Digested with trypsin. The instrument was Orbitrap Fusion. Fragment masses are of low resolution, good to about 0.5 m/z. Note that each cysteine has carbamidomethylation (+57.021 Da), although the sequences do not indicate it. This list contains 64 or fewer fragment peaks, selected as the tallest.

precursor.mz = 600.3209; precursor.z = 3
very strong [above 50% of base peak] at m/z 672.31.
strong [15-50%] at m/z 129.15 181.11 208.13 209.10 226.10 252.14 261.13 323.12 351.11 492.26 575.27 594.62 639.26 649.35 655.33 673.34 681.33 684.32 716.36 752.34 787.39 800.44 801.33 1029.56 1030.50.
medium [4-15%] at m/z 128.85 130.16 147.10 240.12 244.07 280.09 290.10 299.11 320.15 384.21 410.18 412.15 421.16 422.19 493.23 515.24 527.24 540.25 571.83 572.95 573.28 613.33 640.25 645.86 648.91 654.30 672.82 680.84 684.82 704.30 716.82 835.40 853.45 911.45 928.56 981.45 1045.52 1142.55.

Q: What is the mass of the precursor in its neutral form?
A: Subtract 1.00728 from the m/z and multiply the result by 3: 1797.941 Da.

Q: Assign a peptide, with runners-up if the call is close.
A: QPAAAAM[+15.9949]LTQKPSNINK
Certainty: 0.99

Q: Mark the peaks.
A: y6 672.31; y7 800.44; b4-NH3 351.11; y2 261.13; y9 1029.56; y1-H2O 129.15; b8-H2O or y14 2+ 752.34; b6-H2O 492.26; b7-H2O 639.26; b2-NH3 209.10; y12 2+ 681.33; y13 2+ 716.36; y5 575.27; b2 226.10; y9 13C 1030.50; y7 13C 801.33; y15 2+ 787.39; b2-H2O 208.13; y6-NH3 655.33; precursor-H2O 3+ 594.62; b10-H2O 981.45; y10 1142.55; b3-NH3 280.09; b5-NH3 422.19; y1 147.10; y8-NH3 911.45; y8 928.56; y2-NH3 244.07; y6-H2O 654.30; b14-H2O 2+ 704.30; b9-H2O 853.45; y10 2+ 571.83; b5-H2O 421.16; y9 2+ 515.24